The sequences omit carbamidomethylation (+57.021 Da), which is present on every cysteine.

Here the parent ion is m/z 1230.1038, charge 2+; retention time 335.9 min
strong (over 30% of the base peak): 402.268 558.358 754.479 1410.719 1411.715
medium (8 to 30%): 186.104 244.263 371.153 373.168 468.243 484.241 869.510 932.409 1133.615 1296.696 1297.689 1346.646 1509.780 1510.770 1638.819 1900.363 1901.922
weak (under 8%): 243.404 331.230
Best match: ATESLGDFEVNYTYDPVGVAALK 90%
PTMs: none; Calculated monoisotopic mass: 2458.1904 Da; Explained intensity: 84%; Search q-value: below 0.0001; Protein: Lipoxygenase domain-containing protein (TRIADDRAFT_63720, B3RR87)
Assignments:
754.479  y8
1411.715  y13 13C
1410.719  y13
558.358  y6
402.268  y4
869.510  y9
1133.615  y11
1509.780  y14
1297.689  y12 13C
932.409  b9-H2O
373.168  int. SLGD
1638.819  y15
484.241  b5-H2O
371.153  b4-H2O
1296.696  y12
331.230  y3

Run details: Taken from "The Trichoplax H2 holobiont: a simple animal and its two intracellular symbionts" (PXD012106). Sample: Trichoplax sp. H2. The proteins were cleaved with trypsin. Run on Q Exactive, fragmented with HCD.